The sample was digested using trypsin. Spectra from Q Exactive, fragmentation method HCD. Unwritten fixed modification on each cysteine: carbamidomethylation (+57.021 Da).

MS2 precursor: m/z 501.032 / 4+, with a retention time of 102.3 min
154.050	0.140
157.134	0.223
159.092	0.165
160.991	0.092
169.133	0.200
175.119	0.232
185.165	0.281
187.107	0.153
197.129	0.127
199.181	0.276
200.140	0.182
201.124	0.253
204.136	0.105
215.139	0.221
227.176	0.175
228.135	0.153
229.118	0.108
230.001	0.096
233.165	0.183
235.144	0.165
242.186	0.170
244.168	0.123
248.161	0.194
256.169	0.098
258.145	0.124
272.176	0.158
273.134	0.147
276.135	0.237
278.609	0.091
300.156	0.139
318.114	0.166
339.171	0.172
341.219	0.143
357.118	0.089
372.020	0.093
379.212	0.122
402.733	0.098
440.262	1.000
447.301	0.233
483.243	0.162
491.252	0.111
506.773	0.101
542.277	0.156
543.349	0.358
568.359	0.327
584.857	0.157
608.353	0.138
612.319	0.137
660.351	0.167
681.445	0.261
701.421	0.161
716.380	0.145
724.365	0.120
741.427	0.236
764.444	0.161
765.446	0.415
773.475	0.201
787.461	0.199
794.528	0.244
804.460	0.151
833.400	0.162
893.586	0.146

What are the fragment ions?
y1 +R 175.12, y2 +P 272.18, y4 +PA 440.26, y5 +K 568.36, y6 +L 681.45, y6²⁺ 341.22, y7 +I 794.53, y8 +V 893.59, y8²⁺ 447.30, y10²⁺ +FQ 584.86, b3 +LQH 379.21, b4 +Y 542.28, b6 +YQ 833.40

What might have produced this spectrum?
LQHYYQFQVILKPAPR - 99%

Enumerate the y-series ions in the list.
y1, y2, y4, y5, y6, y7, y8 and y10.

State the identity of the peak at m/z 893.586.
m/z 893.586 = y8; the last 8 residues (VILKPAPR), charge 1+.